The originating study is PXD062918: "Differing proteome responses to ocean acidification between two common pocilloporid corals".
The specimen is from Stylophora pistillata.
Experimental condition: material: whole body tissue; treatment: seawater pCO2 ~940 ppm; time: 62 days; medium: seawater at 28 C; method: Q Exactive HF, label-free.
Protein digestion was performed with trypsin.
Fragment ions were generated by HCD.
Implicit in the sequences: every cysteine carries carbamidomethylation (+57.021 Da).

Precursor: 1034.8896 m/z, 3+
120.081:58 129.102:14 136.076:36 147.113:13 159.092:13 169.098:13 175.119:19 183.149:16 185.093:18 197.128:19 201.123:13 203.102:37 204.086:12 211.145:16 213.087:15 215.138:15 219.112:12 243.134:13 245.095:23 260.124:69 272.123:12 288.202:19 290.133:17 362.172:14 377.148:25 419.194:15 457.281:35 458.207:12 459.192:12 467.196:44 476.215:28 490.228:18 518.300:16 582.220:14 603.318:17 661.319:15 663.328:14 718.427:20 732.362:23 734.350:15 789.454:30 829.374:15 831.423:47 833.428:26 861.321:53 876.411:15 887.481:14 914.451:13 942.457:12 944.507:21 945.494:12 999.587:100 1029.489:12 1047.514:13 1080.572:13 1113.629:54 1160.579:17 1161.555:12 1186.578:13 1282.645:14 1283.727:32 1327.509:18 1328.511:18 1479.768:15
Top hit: AFAEALEVIPYTLSENAGLNPIATVTELR
Confidence: high
PTMs: none
Calculated monoisotopic mass: 3101.6285 Da
Cleavages seen: 14 of 28
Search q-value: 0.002
Protein match: T-complex protein 1 subunit delta (cct4, A0A2B4SJY4)
Neutral mass: 3101.647 Da
Annotation: y(1) (175.119), y(2) (288.202), y(4) (518.300), y(7) (789.454), y(9) (999.587), y(10) (1113.629), y(12) (1283.727), b(2) (219.112), b(4) (419.194), b(5) (490.228), b(6) (603.318), b(7) (732.362), b(8) (831.423), b(9) (944.507), int AEA (272.123), int PYT (362.172), imm F (120.081), imm Y (136.076)